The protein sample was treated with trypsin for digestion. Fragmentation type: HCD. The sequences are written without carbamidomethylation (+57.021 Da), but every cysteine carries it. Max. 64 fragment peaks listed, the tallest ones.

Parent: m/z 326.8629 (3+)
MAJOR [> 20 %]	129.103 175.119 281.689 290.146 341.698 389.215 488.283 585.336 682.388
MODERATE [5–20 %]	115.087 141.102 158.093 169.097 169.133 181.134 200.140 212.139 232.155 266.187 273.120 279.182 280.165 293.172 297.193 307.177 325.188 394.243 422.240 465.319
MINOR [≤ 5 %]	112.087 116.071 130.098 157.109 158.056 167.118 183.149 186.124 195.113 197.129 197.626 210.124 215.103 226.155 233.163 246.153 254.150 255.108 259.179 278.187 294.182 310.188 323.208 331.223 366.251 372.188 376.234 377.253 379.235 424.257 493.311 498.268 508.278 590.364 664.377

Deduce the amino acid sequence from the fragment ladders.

Precursor m/z 326.8629, charge 3+, neutral mass 977.567 Da.

The y-ion series, read from the C-terminus, with a start of 19.018 (water plus a proton):
y1 175.119: +156.101 = R
y2 290.146: +115.027 = D
y3 389.215: +99.069 = V
y4 488.283: +99.068 = V
y5 585.336: +97.053 = P
y6 682.388: +97.052 = P
The gap from the last y ion to the whole peptide (MH+) is 296.19, which corresponds to a gap, not read here

Take a proton (1.007) as the start and read the b series from the N-terminus:
b2 169.097: +168.090 = a gap, perhaps A + P
b3 297.193: +128.096 = K
b4 394.243: +97.050 = P
b6 590.364: +196.121 = a gap, perhaps P + V
What is left from the last b ion to MH+ less water: 370.20 = a gap, not read here

Sequence with mass gaps: [gap 168.090]KPPVVDR.

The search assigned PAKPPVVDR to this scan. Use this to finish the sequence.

168.090: PA, 168.090 by calculation
Its calculated mass is 977.566 Da, and the precursor gives 977.567.

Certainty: almost certain
Fragment matches: 112.087 is imm R-NH3 | 141.102 is a2 | 157.109 is y1-H2O | 158.093 is y1-NH3 | 169.097 is b2 | 169.133 is internal-PV-CO | 175.119 is y1 | 195.113 is y3²⁺ | 197.129 is internal-PV | 197.626 is b4²⁺ | 200.140 is internal-AK | 215.103 is internal-VD | 226.155 is internal-KP | 246.153 is b5²⁺ | 273.120 is y2-NH3 | 279.182 is b3-H2O | 280.165 is b3-NH3 | 290.146 is y2 | 293.172 is y5²⁺ | 294.182 is internal-PPV | 297.193 is b3 | 323.208 is internal-KPP | 341.698 is y6²⁺ | 366.251 is a4 | 372.188 is y3-NH3 | 376.234 is b4-H2O | 389.215 is y3 | 394.243 is b4 | 488.283 is y4 | 508.278 is internal-PPVVD | 585.336 is y5 | 590.364 is b6 | 664.377 is y6-H2O | 682.388 is y6